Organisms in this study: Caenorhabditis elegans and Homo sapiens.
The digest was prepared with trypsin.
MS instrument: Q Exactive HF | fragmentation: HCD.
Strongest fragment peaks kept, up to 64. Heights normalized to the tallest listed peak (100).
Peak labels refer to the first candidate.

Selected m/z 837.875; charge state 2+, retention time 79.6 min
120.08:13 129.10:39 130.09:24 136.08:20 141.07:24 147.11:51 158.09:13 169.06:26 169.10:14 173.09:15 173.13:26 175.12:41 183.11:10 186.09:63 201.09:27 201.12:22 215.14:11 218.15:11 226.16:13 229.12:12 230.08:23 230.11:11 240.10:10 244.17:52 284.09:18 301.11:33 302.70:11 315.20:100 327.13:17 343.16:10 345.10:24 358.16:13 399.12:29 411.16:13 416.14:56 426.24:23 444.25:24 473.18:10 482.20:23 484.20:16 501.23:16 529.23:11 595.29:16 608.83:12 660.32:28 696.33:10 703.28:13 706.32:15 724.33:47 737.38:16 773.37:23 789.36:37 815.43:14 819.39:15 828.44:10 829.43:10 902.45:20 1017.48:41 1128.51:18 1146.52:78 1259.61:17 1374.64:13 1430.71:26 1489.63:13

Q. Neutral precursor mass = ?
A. 1673.735 Da, found by subtracting 1.00728 from the m/z and multiplying the difference by 2.

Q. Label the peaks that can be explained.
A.
147.11	y_1
218.15	y_2
315.20	y_3
444.25	y_4
660.32	y_6
789.36	y_7
902.45	y_8
1017.48	y_9
1146.52	y_10
1259.61	y_11
1374.64	y_12
1489.63	y_13
186.09	b_2
301.11	b_3
416.14	b_4
529.23	b_5
129.10	y_1-H2O
130.09	y_1-NH3
201.12	y_2-NH3
426.24	y_4-H2O
1128.51	y_10-H2O
169.06	b_2-NH3
284.09	b_3-NH3
399.12	b_4-NH3
158.09	a_2
501.23	a_5
169.10	int(PA)
229.12	int(DI)
230.08	int(ND)
345.10	int(NDD)
358.16	int(DIE)

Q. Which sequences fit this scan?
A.
  ANDDIEDLETDEPAK (confidence 99%)

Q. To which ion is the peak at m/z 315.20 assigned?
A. The peak at m/z 315.20 is assigned to y_3, which represents the last 3 residues (PAK), charge 1+.

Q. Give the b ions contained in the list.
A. b2, b3, b4 and b5.